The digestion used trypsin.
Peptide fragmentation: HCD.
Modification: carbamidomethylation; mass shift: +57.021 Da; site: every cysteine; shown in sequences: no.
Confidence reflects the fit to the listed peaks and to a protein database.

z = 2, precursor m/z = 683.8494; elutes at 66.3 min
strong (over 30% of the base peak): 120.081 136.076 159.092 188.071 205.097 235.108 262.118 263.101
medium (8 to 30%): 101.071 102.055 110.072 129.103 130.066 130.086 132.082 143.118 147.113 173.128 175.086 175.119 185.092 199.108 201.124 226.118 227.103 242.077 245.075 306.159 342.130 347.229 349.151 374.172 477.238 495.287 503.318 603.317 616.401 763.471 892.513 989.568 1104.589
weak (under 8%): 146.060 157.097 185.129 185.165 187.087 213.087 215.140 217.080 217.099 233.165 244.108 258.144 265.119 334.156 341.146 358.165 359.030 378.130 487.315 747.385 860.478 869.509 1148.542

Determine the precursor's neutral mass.
Neutral mass: 1365.684 Da; formula: (m/z − 1.00728) × 2.

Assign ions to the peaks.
{"235.108": "a2", "120.081": "imm(F)", "263.101": "b2", "989.568": "y9", "129.103": "y1-H2O", "763.471": "y7", "503.318": "y5", "147.113": "y1", "102.055": "imm(E)", "347.229": "y3", "374.172": "int. PEF", "495.287": "y9^2+", "616.401": "y6", "892.513": "y8", "130.086": "y1-NH3", "342.130": "int. DPE", "1104.589": "y10", "378.130": "b3"}

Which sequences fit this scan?
DFDPEFIGVSLK (confidence 99%)

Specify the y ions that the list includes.
y1, y3, y5, y6, y7, y8, y9 and y10.

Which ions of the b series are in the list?
b2 and b3.

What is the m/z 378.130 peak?
Ion: b3. m/z: 378.130. Corresponds to the first 3 residues (DFD), charge 1+.

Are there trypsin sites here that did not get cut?
Missed sites: 0.